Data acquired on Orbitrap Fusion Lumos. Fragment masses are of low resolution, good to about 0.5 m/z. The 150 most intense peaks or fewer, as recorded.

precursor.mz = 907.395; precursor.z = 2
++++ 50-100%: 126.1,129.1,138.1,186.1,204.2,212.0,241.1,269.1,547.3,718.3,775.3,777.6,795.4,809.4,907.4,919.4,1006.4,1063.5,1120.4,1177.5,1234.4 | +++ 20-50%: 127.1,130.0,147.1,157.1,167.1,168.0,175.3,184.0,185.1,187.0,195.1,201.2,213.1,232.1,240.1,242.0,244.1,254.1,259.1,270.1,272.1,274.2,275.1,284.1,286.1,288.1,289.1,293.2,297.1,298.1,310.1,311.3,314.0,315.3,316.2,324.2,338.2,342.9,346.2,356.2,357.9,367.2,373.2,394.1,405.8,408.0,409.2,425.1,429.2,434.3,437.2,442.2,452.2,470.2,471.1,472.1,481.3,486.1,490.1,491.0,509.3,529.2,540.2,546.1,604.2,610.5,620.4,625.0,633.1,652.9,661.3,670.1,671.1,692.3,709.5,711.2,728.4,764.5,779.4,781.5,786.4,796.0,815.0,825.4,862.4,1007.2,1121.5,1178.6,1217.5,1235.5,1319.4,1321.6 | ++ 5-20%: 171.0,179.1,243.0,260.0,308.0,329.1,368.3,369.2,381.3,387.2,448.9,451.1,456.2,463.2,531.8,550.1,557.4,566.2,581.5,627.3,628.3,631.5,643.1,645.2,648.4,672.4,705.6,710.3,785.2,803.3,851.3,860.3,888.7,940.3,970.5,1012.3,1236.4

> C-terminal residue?
Arginine, symbol R.

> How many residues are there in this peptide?
It contains 25 residues.

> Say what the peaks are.
157.1 y1-H2O, 175.3 y1, 232.1 y2, 272.1 y3-NH3, 289.1 y3, 329.1 y4-NH3, 346.2 y4, 490.1 y6, 547.3 y7, 604.2 y8, 661.3 y9, 718.3 y10, 775.3 y11, 795.4 y23++, 862.4 y12, 919.4 y13, 1006.4 y14, 1007.2 y14 iso1, 1063.5 y15, 1120.4 y16, 1121.5 y16 iso1, 1177.5 y17, 1178.6 y17 iso1, 1217.5 y18-NH3, 1234.4 y18, 1235.5 y18 iso1, 1321.6 y19

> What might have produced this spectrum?
[Ammonia-loss]-QIPGGGSGGGGSGSGGGGGGSGGGR
Confidence in the match: 0.99
Alternatives: none

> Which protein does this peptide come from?
Signal recognition particle subunit SRP68 (Srp68, Q8BMA6), residues 6 to 30.